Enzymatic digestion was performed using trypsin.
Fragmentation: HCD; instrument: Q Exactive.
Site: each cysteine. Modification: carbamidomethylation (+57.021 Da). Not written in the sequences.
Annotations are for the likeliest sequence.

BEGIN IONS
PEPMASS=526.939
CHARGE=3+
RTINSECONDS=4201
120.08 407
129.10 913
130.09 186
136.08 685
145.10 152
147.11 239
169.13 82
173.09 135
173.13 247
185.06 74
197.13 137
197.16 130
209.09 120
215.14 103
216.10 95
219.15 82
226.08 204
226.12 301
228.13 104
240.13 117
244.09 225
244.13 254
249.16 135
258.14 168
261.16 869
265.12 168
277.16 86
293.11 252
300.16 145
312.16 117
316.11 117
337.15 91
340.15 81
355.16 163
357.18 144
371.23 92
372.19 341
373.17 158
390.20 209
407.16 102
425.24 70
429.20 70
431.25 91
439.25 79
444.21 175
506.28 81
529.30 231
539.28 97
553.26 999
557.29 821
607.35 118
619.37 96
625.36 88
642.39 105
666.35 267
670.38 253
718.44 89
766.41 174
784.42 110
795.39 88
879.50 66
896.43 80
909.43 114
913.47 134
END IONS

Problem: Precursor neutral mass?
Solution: With 1.00728 as the proton mass, (m/z − 1.00728) × 3 = 1577.795 Da.

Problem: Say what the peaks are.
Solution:
ion	m/z
y1	147.11
y2	261.16
y3	390.20
y4	553.26
y5	666.35
y6	795.39
y7	909.43
b2	258.14
b3	373.17
b4	444.21
b5	557.29
b6	670.38
b7	784.42
b8	913.47
y1-18	129.10
y1-17	130.09
y2-17	244.13
y3-18	372.19
b2-18	240.13
b3-18	355.16
b5-18	539.28
b7-18	766.41
b8-17	896.43
a5	529.30
a6	642.39
int. NE-28	216.10
int. NE-18	226.08
int. LN	228.13
int. NE	244.09
int. IY-28	249.16
int. YE-28	265.12
int. IY	277.16
int. YE	293.11
int. DAL	300.16
int. EDA	316.11
int. LNE	357.18
int. YEN	407.16
int. EDAL	429.20
Imm-Y	136.08

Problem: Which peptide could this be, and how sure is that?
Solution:
#1 KEDALLNEIYENK (near certain, 99%)

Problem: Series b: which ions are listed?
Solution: b2, b3, b4, b5, b6, b7 and b8.